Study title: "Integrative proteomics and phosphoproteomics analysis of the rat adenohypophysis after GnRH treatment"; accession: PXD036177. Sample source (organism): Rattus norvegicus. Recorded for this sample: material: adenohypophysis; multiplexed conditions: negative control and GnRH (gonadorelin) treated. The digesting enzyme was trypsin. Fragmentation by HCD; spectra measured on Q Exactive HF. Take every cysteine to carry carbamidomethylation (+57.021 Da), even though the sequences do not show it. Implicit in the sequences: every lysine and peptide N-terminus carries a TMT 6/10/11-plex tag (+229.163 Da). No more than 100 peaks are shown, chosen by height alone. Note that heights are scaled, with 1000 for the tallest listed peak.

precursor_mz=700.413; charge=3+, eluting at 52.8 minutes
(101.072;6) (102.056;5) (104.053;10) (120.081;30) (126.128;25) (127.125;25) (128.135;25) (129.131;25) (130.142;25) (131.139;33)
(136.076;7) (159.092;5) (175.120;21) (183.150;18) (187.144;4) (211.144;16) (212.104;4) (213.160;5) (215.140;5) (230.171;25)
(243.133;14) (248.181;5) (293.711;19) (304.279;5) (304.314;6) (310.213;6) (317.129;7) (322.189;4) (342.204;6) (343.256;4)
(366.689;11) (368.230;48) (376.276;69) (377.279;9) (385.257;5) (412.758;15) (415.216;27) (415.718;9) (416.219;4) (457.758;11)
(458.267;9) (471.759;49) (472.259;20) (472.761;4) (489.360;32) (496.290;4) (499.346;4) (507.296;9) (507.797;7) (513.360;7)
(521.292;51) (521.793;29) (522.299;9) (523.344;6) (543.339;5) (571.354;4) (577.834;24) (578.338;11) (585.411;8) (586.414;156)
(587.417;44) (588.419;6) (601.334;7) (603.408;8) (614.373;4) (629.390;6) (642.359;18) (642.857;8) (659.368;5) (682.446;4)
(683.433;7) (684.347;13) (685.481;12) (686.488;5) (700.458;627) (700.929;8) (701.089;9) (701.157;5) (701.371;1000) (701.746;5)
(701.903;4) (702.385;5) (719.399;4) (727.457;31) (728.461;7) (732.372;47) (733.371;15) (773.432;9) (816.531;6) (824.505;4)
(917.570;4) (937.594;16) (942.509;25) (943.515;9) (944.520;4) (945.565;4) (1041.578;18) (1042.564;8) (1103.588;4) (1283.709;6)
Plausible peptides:
  HSFMPIVLEMVPLK (0.99)
Elemental formula: C93[13C]8H165N19[15N]2O22S2 | Protein: Cytochrome c oxidase subunit 2 (Mt-co2, P00406) | Position in protein: 204-217 | Species: Rattus norvegicus | Cleavage: one end was not made by the enzyme | Residues whose order the peaks leave open: S2-F3
Marked peaks: y1 376.276; y2 489.360; y3 586.414; y3^2 293.711; y4 685.481; y5 816.531; y6 945.565; y13^3 578.338; b3 601.334; b4 732.372; b4^2 366.689; b5^2 415.216; b6 942.509; b6^2 471.759; b7 1041.578; b7^2 521.292; b8^2 577.834; b9 1283.709; b9^2 642.359; PI-28 internal 183.150; PI internal 211.144; IV internal 213.160; LE-28 internal 215.140; LE internal 243.133; PIV internal 310.213; VLE internal 342.204; immonium E 102.056; immonium M 104.053; immonium F 120.081; tag ion 230.171; tag reporter 126.128; tag reporter 127.125; tag reporter 128.135; tag reporter 129.131; tag reporter 130.142; tag reporter 131.139; y1 M+1 377.279; b5^2 M+1 415.718; b5^2 M+2 416.219; b6^2 M+1 472.259; b6^2 M+2 472.761; b7^2 M+1 521.793; b7^2 M+2 522.299; y3 M+1 587.417; y3 M+2 588.419; b9^2 M+1 642.857; y4 M+1 686.488; b4 M+1 733.371; b6 M+1 943.515; b6 M+2 944.520